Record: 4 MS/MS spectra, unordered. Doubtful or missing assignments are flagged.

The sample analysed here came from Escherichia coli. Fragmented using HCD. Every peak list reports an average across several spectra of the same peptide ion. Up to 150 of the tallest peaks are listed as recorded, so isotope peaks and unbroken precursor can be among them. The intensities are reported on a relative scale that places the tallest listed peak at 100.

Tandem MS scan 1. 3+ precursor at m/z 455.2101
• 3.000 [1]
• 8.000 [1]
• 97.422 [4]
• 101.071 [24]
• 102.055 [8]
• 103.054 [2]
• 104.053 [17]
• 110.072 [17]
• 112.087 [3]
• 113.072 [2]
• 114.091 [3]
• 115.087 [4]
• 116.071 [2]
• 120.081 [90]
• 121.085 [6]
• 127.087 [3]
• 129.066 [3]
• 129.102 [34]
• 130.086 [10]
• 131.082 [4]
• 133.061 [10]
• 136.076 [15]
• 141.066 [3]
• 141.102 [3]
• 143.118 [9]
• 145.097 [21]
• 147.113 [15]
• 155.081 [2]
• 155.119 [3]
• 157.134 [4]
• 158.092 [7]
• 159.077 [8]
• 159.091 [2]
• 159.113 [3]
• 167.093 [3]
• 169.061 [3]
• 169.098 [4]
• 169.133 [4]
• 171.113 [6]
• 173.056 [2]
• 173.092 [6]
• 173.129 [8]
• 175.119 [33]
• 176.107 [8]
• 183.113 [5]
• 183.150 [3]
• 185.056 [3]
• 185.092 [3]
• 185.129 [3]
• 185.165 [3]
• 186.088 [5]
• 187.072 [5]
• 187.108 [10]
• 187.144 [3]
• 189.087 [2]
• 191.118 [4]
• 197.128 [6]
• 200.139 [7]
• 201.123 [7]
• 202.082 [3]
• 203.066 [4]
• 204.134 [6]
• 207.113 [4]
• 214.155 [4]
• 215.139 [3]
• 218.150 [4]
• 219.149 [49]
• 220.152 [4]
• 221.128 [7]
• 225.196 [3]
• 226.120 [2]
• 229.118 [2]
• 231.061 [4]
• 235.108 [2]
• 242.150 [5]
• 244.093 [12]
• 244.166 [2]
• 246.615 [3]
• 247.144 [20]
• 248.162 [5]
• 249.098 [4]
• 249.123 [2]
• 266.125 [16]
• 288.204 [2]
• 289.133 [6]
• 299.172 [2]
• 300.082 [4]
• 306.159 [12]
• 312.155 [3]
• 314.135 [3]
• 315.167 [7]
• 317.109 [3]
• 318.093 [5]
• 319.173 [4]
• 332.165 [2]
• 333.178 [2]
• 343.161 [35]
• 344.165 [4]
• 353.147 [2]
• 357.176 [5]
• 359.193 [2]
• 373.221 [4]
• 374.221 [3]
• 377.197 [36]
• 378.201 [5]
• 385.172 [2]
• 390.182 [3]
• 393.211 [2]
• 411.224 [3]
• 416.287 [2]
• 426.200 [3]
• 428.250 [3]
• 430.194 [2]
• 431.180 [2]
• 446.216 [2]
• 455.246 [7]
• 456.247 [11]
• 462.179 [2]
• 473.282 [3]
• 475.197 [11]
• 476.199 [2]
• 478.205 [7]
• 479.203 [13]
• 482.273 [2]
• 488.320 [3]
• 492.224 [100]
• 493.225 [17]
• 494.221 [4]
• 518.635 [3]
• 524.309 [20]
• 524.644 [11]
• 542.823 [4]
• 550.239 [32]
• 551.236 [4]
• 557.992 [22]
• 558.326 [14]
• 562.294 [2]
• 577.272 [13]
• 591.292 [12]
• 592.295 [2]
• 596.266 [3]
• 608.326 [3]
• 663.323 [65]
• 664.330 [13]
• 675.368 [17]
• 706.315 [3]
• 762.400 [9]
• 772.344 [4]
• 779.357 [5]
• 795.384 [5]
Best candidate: VDQLSN[+0.9840]DVN[+0.9840]AMR
Estimated probability: 99%
Assigned peaks: 101.07 immonium Q | 104.05 immonium M | 112.09 immonium R-NH3 | 158.09 y1-NH3 | 175.12 y1 | 187.11 a2 | 246.62 y4++ | 289.13 y2-NH3 | 300.08 int. SN[+0.9840]D-H2O | 306.16 y2 | 315.17 a3 | 318.09 int. SN[+0.9840]D | 343.16 b3 | 344.17 b3 iso1 | 357.18 int. DQL | 377.20 y3 | 378.20 y3 iso1 | 431.18 int. LSN[+0.9840]D | 475.20 y4-NH3 | 476.20 y4-NH3 iso1 | 492.22 y4 | 493.23 y4 iso1 | 494.22 y4 iso2 | 591.29 y5 | 592.30 y5 iso1 | 706.32 y6

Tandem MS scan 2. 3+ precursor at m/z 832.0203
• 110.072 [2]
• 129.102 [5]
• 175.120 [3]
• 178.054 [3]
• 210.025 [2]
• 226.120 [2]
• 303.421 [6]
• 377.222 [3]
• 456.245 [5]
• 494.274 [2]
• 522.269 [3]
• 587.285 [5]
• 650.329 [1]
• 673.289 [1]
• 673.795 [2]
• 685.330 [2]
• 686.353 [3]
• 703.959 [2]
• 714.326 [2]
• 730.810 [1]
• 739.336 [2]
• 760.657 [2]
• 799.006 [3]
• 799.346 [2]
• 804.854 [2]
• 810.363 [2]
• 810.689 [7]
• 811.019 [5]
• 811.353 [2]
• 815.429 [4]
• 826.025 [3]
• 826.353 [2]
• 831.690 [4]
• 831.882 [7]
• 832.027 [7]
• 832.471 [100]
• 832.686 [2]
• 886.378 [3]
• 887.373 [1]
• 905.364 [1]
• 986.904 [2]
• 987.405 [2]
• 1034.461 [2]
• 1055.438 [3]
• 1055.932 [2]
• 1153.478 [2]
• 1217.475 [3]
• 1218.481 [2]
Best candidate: VDGLHYFSDN[+0.9840]KSEDGDQTYM[+15.9949]R
Estimated probability: 90%
Assigned peaks: 110.07 immonium H | 175.12 y1 | 494.27 a5 | 522.27 b5 | 650.33 y5-CH4SO | 673.29 y11++ | 673.80 b12-H2O++ | 685.33 b6 | 714.33 y5 | 730.81 y12++ | 760.66 y19+++ | 799.01 y20+++ | 799.35 y20+++ iso1 | 804.85 b14++ | 810.69 prec-CH4SO+++ | 811.02 prec-CH4SO+++ iso1 | 811.35 prec-CH4SO+++ iso2 | 826.03 prec-H2O+++ | 826.35 prec-H2O+++ iso1 | 832.03 prec+++ | 886.38 y7 | 887.37 y7 iso1 | 905.36 y15++ | 986.90 y16++ | 987.41 y16++ iso1 | 1034.46 b9 | 1055.44 y17++ | 1055.93 y17++ iso1 | 1153.48 y10-CH4SO | 1217.48 y10 | 1218.48 y10 iso1

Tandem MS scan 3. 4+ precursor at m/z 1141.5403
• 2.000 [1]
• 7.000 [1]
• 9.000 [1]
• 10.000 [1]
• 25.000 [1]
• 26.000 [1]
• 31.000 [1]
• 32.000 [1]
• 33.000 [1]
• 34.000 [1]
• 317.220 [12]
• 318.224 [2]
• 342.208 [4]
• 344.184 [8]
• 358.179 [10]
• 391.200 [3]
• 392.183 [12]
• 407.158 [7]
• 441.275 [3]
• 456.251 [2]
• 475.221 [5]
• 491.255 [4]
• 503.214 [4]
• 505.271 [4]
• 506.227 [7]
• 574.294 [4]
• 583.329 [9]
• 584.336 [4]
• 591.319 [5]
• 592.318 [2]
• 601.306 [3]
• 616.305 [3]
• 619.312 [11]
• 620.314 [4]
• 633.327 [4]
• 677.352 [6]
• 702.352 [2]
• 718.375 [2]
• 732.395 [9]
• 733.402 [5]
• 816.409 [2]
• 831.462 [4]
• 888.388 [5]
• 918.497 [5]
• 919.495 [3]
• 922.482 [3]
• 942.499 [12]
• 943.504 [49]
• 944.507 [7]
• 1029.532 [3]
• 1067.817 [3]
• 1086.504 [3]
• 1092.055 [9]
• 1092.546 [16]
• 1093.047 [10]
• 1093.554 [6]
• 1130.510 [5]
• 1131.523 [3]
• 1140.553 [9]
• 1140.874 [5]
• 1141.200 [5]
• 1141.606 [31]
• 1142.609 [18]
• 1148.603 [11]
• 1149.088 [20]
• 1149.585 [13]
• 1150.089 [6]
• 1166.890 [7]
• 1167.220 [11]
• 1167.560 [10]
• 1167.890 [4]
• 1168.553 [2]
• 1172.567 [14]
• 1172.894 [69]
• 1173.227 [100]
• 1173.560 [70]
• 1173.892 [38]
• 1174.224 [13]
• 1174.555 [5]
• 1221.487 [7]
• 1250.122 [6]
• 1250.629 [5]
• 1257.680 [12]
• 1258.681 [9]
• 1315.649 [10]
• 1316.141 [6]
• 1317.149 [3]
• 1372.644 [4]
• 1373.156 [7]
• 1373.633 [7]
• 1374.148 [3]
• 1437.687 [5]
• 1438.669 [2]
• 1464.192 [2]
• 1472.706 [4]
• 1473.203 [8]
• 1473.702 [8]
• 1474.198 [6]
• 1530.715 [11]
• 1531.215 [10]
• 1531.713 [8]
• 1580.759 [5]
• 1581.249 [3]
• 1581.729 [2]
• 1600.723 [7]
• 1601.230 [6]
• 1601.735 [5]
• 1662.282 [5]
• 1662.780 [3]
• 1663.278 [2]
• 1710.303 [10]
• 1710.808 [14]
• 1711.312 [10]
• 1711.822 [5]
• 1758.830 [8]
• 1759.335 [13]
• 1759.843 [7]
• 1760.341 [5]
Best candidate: VQYDLIVTN[+0.9840]PPYVDAEDMSDLPN[+0.9840]EYRHEPELGLASGTDGLK
Estimated probability: 90%
Assigned peaks: 317.22 y3 | 318.22 y3 iso1 | 342.21 int. DLI | 358.18 int. PPY | 391.20 b3 | 392.18 int. YDL | 407.16 int. QYD | 441.28 int. DLIV | 475.22 int. PYVD | 505.27 int. YDLI | 506.23 b4 | 591.32 a5 | 592.32 a5 iso1 | 601.31 b5-H2O | 619.31 b5 | 620.31 b5 iso1 | 677.35 y7 | 732.40 b6 | 733.40 b6 iso1 | 831.46 b7 | 918.50 y10 | 919.50 y10 iso1 | 1029.53 b9-H2O | 1092.55 y20++ | 1093.05 y20++ iso1 | 1093.55 y20++ iso2 | 1149.09 y21++ | 1149.59 y21++ iso1 | 1150.09 y21++ iso2 | 1172.89 y32+++ | 1173.23 y32+++ iso1 | 1173.56 y32+++ iso2 | 1173.89 y32+++ iso3 | 1250.12 y23++ | 1250.63 y23++ iso1 | 1257.68 y13 | 1258.68 y13 iso1 | 1315.65 y24++ | 1316.14 y24++ iso1 | 1437.69 y26++ | 1464.19 y27-H2O++ | 1473.20 y27++ | 1473.70 y27++ iso1 | 1474.20 y27++ iso2 | 1530.72 y28++ | 1531.22 y28++ iso1 | 1531.71 y28++ iso2 | 1580.76 b27-NH3++ | 1581.25 b27-NH3++ iso1 | 1581.73 b27-NH3++ iso2 | 1710.30 y31++ | 1710.81 y31++ iso1 | 1711.31 y31++ iso2 | 1711.82 y31++ iso3 | 1758.83 y32++ | 1759.34 y32++ iso1 | 1759.84 y32++ iso2 | 1760.34 y32++ iso3

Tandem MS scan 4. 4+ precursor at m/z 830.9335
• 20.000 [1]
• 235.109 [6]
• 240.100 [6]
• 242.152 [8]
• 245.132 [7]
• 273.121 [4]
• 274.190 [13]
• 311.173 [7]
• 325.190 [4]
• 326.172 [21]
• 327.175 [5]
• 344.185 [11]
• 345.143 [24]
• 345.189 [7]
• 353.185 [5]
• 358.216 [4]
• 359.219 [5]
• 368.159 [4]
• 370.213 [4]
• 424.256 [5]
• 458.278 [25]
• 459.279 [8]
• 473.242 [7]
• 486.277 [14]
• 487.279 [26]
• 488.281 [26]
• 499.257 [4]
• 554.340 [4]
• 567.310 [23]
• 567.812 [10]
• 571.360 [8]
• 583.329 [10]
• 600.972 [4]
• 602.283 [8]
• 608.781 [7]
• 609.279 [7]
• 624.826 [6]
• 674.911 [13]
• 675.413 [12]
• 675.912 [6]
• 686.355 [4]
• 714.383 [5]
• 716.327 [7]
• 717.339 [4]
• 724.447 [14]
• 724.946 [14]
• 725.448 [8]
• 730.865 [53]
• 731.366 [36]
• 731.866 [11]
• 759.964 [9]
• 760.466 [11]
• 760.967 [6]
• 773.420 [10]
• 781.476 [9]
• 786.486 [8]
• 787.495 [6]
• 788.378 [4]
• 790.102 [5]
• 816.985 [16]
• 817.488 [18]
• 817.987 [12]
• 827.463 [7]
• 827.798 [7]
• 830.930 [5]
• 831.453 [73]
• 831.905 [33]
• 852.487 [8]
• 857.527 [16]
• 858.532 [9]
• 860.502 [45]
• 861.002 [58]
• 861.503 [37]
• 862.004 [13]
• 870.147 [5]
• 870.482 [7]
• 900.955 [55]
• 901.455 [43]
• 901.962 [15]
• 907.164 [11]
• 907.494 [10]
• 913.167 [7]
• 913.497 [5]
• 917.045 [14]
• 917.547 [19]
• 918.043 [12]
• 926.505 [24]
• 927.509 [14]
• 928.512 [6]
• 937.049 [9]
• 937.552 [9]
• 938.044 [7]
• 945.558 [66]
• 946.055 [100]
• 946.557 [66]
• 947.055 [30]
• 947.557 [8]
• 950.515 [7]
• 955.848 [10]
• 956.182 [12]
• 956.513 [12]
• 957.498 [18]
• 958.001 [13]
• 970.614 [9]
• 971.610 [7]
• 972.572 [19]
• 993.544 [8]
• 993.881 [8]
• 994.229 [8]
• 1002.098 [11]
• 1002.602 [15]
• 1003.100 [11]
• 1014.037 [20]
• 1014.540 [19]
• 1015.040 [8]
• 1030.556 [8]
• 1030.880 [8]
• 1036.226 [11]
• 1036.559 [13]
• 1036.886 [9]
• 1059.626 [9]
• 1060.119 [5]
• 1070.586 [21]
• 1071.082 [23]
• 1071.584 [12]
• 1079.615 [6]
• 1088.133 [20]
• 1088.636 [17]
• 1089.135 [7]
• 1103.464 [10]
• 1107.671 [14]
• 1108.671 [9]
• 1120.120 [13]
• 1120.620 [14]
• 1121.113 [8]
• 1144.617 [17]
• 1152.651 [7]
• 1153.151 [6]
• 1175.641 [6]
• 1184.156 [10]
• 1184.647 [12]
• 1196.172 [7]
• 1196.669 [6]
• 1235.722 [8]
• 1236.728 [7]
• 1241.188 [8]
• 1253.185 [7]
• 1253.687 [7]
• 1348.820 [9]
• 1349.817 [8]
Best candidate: VNPIDFEN[+0.9840]SEGN[+0.9840]LGLSNAVLQHLASKLPVSR
Estimated probability: 80%
Alternative assignments: VNPIDFEN[+0.9840]SEGNLGLSN[+0.9840]AVLQHLASKLPVSR - 10%; VN[+0.9840]PIDFENSEGN[+0.9840]LGLSNAVLQHLASKLPVSR - 10%
Same sequence; the site is what is uncertain.
Assigned peaks (best match): 273.12 int. SNA | 311.17 b3 | 325.19 int. NPI | 326.17 int. PID | 327.18 int. PID iso1 | 424.26 b4 | 458.28 y4 | 459.28 y4 iso1 | 473.24 int. PIDF | 554.34 y10++ | 571.36 y5 | 602.28 int. PIDFE | 674.91 y12++ | 675.41 y12++ iso1 | 675.91 y12++ iso2 | 686.36 b6 | 724.45 y13++ | 724.95 y13++ iso1 | 725.45 y13++ iso2 | 759.96 y14++ | 760.47 y14++ iso1 | 760.97 y14++ iso2 | 786.49 y7 | 787.50 y7 iso1 | 816.99 y15++ | 817.49 y15++ iso1 | 817.99 y15++ iso2 | 830.93 prec++++ | 857.53 y8 | 858.53 y8 iso1 | 860.50 y16++ | 861.00 y16++ iso1 | 861.50 y16++ iso2 | 862.00 y16++ iso3 | 917.05 y17++ | 917.55 y17++ iso1 | 918.04 y17++ iso2 | 937.05 y18-NH3++ | 937.55 y18-NH3++ iso1 | 938.04 y18-NH3++ iso2 | 945.56 y18++ | 946.06 y18++ iso1 | 946.56 y18++ iso2 | 947.06 y18++ iso3 | 970.61 y9 | 971.61 y9 iso1 | 1002.10 y19++ | 1002.60 y19++ iso1 | 1003.10 y19++ iso2 | 1059.63 y20++ | 1060.12 y20++ iso1 | 1079.62 y21-NH3++ | 1088.13 y21++ | 1088.64 y21++ iso1 | 1089.14 y21++ iso2 | 1107.67 y10 | 1108.67 y10 iso1 | 1152.65 y22++ | 1153.15 y22++ iso1 | 1196.17 y23++ | 1196.67 y23++ iso1 | 1235.72 y11 | 1236.73 y11 iso1 | 1348.82 y12 | 1349.82 y12 iso1